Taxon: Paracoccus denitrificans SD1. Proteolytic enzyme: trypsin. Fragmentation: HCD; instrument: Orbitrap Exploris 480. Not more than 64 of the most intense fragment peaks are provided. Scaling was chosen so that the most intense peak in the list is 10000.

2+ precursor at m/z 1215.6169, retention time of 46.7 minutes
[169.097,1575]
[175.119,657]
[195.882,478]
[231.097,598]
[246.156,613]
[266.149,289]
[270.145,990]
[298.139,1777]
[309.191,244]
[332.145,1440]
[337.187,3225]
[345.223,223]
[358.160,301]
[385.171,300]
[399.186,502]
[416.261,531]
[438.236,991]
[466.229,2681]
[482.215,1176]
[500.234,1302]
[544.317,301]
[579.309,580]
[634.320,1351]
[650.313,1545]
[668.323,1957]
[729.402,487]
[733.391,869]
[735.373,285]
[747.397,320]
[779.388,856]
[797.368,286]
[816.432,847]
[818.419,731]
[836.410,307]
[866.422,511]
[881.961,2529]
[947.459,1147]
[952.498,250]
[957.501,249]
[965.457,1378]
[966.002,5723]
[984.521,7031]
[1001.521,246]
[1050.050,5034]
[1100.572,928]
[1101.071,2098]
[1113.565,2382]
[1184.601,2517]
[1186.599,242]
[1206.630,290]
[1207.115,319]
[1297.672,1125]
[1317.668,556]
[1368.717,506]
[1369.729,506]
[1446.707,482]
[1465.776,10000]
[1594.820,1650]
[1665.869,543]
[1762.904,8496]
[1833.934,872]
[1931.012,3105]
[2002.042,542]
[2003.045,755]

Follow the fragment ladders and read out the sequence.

Charge 2+ and m/z 1215.6169 put the neutral mass of the precursor at 2429.219 Da.

Beginning at water plus a proton (19.018), read the y ions from the C-terminus:
y1 175.119: +156.101 = R
y2 246.156: +71.037 = A
y3 345.223: +99.067 = V
y4 416.261: +71.038 = A
y5 544.317: +128.056 = Q
y 729.402: +185.085 = a gap, perhaps A + N, or G + Q
y 816.432: +87.030 = S
y 984.521: +168.089 = a gap, perhaps A + P
y 1113.565: +129.044 = E
y 1184.601: +71.036 = A
y 1368.717: +184.116 = a gap, perhaps A + L/I
y 1465.776: +97.059 = P
y 1594.820: +129.044 = E
y 1665.869: +71.049 = A
y 1762.904: +97.035 = P
y 1833.934: +71.030 = A
y 2002.042: +168.108 = a gap, perhaps A + P
Beyond the last y ion, up to the whole peptide (MH+): 428.18 = a stretch that the mass alone does not identify

Reading the b ions from the N-terminus, with a proton (1.007) as the start:
b2 231.097: +230.090 = a gap, perhaps E + T, or M + V
b3 332.145: +101.048 = T
b5 500.234: +168.089 = a gap, perhaps A + P
b7 668.323: +168.089 = a gap, perhaps A + P
b9 836.410: +168.087 = a gap, perhaps A + P
b10 965.457: +129.047 = E
b 1317.668: +352.211 = a stretch that the mass alone does not identify
b 1446.707: +129.039 = E

From b 332.145, y 2002.042 and the neutral mass: 97.05 = P
From b 500.234, y 2002.042 and the neutral mass: 71.04 = A
From b 500.234, y 1833.934 and the neutral mass: 97.07 = P

That gives [gap 230.090]TPAPAPAEP[gap 184.116]AE[gap 168.089]S[gap 185.085]QAVAR; these steps do not settle the rest.

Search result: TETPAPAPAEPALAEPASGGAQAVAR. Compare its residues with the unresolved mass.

230.090: TE, 230.090 by calculation
184.116: AL, 184.121 by calculation
168.089: PA, 168.090 by calculation
185.085: GGA, 185.080 by calculation
The peptide's calculated mass is 2429.219 Da.

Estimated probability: 99%
Ions assigned:
169.097  PA internal
175.119  y1
231.097  b2
246.156  y2
266.149  PAP internal
270.145  TPA internal
298.139  PAE internal
332.145  b3
337.187  PAPA internal
345.223  y3
385.171  EPAS internal
399.186  ETPA internal
416.261  y4
466.229  PAPAE internal
500.234  b5
544.317  y5
579.309  PAEPAL internal
650.313  b7-H2O
668.323  b7
729.402  y8
733.391  y16(2+)
816.432  y9
836.410  b9
881.961  y19(2+)
965.457  b10
966.002  y21(2+)
984.521  y11
1001.521  y22(2+)
1050.050  y23(2+)
1100.572  y24(2+)
1101.071  y24(2+) 13C
1113.565  y12
1184.601  y13
1317.668  b14
1368.717  y15
1369.729  y15 13C
1446.707  b15
1465.776  y16
1594.820  y17
1665.869  y18
1762.904  y19
1833.934  y20
1931.012  y21
2002.042  y22
2003.045  y22 13C